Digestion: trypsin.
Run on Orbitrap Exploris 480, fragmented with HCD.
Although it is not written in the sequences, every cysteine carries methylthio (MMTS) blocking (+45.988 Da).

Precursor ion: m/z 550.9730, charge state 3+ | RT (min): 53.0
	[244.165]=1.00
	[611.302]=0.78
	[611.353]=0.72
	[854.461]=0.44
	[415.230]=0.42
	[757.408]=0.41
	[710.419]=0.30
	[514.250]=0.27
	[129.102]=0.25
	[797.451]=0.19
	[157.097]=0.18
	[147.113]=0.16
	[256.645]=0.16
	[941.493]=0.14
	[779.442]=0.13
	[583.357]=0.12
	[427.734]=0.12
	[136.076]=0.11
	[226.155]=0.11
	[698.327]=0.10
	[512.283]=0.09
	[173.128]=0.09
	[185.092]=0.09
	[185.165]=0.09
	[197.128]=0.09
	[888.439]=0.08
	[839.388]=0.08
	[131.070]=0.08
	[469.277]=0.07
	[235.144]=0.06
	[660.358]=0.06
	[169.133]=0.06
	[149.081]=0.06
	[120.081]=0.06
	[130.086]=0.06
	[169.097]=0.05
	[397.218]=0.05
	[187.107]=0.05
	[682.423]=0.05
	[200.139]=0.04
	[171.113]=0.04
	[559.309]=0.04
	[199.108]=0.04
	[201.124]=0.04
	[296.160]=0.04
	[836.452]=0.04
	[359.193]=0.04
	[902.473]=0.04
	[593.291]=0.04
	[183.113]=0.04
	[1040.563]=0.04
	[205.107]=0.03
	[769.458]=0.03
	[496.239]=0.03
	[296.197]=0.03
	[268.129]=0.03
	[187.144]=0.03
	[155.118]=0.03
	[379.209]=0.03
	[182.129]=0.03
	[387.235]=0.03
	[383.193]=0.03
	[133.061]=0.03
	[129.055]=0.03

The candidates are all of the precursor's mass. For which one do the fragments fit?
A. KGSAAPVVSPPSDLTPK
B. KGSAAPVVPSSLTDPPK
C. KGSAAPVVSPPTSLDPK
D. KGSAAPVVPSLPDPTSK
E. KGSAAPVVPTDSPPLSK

The answer is C. Matched b and y fragment ions: 15 for A, 12 for B, 17 for C, 10 for D and 8 for E.

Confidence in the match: 99%
Peak annotations: 129.102 (y1-H2O), 130.086 (y1-NH3), 147.113 (y1), 157.097 (internal-SP-CO), 169.097 (b2-NH3), 169.133 (internal-PV-CO), 171.113 (internal-PT-CO), 173.128 (internal-SL-CO), 183.113 (internal-SL-H2O), 185.092 (internal-SP), 187.107 (internal-VS), 197.128 (internal-PV), 199.108 (internal-PT), 201.124 (internal-SL), 226.155 (y2-H2O), 244.165 (y2), 256.645 (b6 2+), 296.160 (internal-PPT), 296.197 (internal-PVV), 359.193 (y3), 379.209 (y7 2+), 383.193 (internal-SPPT), 387.235 (a5), 397.218 (b5-H2O), 415.230 (b5), 427.734 (y8 2+), 512.283 (b6), 514.250 (internal-PTSLD), 559.309 (y5), 583.357 (a7), 611.302 (internal-PPTSLD), 611.353 (b7), 660.358 (y6), 682.423 (a8), 710.419 (b8), 757.408 (y7), 769.458 (a9), 779.442 (b9-H2O), 797.451 (b9), 836.452 (y8-H2O), 854.461 (y8), 941.493 (y9), 1040.563 (y10)